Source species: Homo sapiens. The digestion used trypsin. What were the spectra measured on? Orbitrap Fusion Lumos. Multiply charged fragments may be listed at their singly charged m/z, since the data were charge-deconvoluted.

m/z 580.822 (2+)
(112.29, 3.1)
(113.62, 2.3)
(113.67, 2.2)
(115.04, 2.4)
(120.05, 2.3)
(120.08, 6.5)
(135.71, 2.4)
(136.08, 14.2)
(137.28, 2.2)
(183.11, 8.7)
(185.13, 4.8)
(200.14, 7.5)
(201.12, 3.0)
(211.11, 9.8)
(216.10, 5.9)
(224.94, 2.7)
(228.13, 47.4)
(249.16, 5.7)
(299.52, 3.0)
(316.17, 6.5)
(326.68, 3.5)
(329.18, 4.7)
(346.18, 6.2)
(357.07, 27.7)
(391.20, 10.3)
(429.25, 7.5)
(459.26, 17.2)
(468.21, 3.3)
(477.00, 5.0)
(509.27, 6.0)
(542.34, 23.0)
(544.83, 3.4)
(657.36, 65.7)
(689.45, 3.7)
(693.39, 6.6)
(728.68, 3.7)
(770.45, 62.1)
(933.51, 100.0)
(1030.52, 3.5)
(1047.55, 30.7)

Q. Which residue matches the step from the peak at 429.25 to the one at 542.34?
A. The separation is 113.09, consistent with leucine or isoleucine (L/I) at residue mass 113.08.

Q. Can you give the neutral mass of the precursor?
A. The m/z less the proton mass (1.00728), all multiplied by 2, is 1159.629 Da.

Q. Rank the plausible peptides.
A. LNYLDILMR(+10)
Est. probability: 99%
Other possibilities: none

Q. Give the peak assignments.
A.
mz,ion
933.51,y7
657.36,y5
770.45,y6
228.13,b2
1047.55,y8
542.34,y4
136.08,immonium Y
391.20,b3
211.11,b2-NH3
429.25,y3
200.14,a2
316.17,y2
185.13,y1
329.18,y5++
1030.52,y8-NH3

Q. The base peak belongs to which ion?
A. The annotation at m/z 933.51 is y7, which stands for the last 7 residues (YLDILMR), charge 1+.

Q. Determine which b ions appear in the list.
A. b2 and b3.

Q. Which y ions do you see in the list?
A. y1, y2, y3, y4, y5, y6, y7 and y8.

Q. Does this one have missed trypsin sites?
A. Zero.